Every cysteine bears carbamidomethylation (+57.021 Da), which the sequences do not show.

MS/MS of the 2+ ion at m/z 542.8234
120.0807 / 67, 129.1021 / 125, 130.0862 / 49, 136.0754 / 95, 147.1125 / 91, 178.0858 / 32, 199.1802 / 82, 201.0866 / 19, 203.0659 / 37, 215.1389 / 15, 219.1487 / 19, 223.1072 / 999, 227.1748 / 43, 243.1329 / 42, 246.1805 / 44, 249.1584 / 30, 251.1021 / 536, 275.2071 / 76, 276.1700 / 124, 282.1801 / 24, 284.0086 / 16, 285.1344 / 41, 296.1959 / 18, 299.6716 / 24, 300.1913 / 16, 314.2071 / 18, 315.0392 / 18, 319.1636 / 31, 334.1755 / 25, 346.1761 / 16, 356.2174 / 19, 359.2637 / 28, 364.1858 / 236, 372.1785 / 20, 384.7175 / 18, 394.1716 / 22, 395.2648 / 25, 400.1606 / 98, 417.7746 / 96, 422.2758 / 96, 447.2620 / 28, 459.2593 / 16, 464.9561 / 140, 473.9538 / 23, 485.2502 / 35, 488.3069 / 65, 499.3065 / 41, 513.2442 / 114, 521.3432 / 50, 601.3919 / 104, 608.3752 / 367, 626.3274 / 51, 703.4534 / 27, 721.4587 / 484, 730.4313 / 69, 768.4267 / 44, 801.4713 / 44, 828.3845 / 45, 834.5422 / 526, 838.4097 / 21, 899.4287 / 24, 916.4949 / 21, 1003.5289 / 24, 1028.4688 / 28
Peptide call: SYLLSVFKK, 99%
Modifications: none
Molecular formula: C53H85N11O13
Monoisotopic mass: 1083.6328 Da
Mass error: -0.5 ppm
Protein's organism: Homo sapiens
Stretches of unproven order: none
Fragment annotation:
120.0807,immonium F
129.1021,y1-H2O
130.0862,y1-NH3
136.0754,immonium Y
147.1125,y1
199.1802,internal LL-CO
223.1072,a2
227.1748,internal LL
251.1021,b2
275.2071,y2
276.1700,internal FK
282.1801,internal LSV-H2O
296.1959,internal LLS-H2O
300.1913,internal LSV
314.2071,internal LLS
334.1755,internal SVF
346.1761,b3-H2O
364.1858,b3
417.7746,y7(2+)
422.2758,y3
447.2620,internal LSVF
459.2593,b4-H2O
499.3065,y8(2+)
521.3432,y4
608.3752,y5
703.4534,y6-H2O
721.4587,y6
834.5422,y7

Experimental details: Taxon: Homo sapiens. Fragmentation type: HCD.